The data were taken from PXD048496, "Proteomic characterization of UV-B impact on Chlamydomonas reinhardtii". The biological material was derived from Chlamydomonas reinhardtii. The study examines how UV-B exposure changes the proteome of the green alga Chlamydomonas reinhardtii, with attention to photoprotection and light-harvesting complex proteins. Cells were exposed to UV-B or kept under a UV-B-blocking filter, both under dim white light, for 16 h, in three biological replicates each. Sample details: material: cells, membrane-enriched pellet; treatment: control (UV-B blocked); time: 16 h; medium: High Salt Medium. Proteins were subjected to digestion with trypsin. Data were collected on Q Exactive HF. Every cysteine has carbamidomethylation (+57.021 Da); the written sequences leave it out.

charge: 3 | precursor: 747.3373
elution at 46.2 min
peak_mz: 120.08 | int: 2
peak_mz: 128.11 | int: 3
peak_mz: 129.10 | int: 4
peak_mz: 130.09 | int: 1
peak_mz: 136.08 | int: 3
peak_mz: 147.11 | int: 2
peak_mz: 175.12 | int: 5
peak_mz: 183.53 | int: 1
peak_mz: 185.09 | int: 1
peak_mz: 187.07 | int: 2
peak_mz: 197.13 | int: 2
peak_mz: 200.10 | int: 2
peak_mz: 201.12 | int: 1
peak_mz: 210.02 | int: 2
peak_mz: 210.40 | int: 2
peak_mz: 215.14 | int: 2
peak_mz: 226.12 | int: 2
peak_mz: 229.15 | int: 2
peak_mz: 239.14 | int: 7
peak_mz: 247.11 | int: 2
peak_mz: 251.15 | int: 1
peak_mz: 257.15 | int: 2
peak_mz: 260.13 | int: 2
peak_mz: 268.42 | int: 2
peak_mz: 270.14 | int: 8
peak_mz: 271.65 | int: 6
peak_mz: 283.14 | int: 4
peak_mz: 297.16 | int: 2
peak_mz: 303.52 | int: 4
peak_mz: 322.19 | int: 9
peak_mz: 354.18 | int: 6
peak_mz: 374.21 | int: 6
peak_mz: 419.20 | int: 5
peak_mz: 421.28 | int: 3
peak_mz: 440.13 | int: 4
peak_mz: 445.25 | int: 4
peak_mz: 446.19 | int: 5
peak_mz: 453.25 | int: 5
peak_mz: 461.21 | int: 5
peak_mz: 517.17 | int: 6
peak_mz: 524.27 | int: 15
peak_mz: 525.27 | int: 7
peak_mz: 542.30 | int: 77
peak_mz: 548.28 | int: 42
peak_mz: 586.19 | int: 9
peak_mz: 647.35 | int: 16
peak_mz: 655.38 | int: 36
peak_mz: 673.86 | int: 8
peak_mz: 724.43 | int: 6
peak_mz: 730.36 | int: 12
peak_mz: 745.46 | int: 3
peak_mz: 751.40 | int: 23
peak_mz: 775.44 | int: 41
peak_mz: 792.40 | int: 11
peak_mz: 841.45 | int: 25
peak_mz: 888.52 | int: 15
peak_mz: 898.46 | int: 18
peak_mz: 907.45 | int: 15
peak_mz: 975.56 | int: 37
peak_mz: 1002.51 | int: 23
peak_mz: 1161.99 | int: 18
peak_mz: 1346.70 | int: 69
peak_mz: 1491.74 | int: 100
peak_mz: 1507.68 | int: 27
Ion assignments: 175.12: y1 +R; 374.21: y4 +GAA; 445.25: y5 +A; 542.30: y6 +P; 271.65: y6^2; 655.38: y7 +L; 841.45: y9 +GE; 446.19: b5; 525.27: y6-17; 200.10: internal-AGA; 226.12: internal-PAG; 120.08: F immonium
Best match: SGETAFDVM[+15.9949]VADCGELPAGAAR
Conf.: 0.90
Runners-up: n/a
PTMs: oxidation on M9; Error: +0.7 ppm; Matched intensity: 23%; Cleavages seen: 7 of 21; Observed mass: 2238.990 Da; Order not fixed by the main ion series: S1-A5, F6-C13, G14-E15, G19-A21